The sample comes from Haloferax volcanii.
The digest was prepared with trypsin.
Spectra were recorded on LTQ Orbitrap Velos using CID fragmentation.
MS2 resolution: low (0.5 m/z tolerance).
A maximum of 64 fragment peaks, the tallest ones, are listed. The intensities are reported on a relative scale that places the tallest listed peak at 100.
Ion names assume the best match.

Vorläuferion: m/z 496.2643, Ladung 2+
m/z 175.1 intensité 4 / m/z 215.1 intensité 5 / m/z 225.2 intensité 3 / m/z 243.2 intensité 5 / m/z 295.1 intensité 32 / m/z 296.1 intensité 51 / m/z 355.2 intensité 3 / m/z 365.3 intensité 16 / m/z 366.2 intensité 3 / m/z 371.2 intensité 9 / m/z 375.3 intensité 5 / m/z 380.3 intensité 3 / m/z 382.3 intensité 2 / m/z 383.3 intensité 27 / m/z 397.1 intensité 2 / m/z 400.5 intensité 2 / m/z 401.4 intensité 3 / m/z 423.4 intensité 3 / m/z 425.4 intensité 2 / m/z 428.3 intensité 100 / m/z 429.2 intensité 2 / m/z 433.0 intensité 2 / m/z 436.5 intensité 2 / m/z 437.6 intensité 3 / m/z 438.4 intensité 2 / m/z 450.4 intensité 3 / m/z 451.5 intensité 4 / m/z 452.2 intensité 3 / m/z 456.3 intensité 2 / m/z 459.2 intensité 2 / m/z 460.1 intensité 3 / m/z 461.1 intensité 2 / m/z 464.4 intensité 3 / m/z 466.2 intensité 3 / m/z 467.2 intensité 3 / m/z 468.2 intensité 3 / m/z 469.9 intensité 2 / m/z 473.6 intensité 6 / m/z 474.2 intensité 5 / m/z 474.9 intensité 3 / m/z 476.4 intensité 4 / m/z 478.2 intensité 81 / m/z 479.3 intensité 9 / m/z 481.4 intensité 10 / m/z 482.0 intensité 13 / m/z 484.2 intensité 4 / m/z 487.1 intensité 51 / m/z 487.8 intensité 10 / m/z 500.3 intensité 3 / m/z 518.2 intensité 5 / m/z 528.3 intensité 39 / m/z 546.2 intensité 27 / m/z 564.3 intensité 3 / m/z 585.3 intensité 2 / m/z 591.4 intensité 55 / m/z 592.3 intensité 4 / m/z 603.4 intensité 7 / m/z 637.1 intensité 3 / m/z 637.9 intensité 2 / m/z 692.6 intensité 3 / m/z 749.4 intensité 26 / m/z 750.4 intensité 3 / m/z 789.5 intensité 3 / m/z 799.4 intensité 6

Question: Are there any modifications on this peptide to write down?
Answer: No, nothing to report.

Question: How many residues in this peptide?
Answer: The peptide is 9 residues long.

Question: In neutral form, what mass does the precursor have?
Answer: First m/z − 1.00728, then × 2: 990.514 Da.

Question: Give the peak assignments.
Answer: y1 +R (175.1), y3 +PV (371.2), y4 +G (428.3), y5 +Y (591.4), y5^2 (296.1), y7 +GT (749.4), b2 +EI (243.2), b4 +GT (401.4), b5 +Y (564.3), b2-18 (225.2), b4-18 (383.3), b5-18 (546.2), b6-18 (603.4), b8-18 (799.4), a2 (215.1), p-18^2 (487.1), y4 M+1 (429.2), y5 M+1 (592.3), y7 M+1 (750.4)

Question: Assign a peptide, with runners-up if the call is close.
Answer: EIGTYGPVR
Chance of being right: 0.99